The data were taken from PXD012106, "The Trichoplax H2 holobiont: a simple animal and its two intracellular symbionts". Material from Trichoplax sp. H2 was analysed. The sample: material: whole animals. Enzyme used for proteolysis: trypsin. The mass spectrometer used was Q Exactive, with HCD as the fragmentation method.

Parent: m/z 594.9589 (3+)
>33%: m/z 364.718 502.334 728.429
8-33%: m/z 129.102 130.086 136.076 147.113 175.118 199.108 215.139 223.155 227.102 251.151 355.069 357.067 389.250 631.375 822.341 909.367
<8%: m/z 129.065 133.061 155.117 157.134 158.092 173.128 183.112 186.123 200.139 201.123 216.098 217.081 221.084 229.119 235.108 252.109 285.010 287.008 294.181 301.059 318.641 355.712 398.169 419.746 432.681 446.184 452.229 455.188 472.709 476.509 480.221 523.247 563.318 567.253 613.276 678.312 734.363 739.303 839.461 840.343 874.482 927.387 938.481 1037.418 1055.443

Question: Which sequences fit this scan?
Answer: LDNHSN(+0.98)GTSQPEITLR
P(correct): 95%

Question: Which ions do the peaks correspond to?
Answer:
y1-NH3	158.092
y1	175.118
y3-H2O^2	186.123
internal PE-CO	199.108
a2	201.123
internal IT	215.139
internal SQ	216.098
internal PE	227.102
b2	229.119
internal NH	252.109
y6-H2O^2	355.712
y6^2	364.718
y3	389.250
y7-H2O^2	419.746
b9-H2O^2	455.188
b4	480.221
y4	502.334
b5	567.253
y5	631.375
y6	728.429
b7	739.303
b8-H2O	822.341
y7-NH3	839.461
b8	840.343
b9-H2O	909.367
b9	927.387
b10-H2O	1037.418
b10	1055.443

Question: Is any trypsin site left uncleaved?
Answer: No site was missed.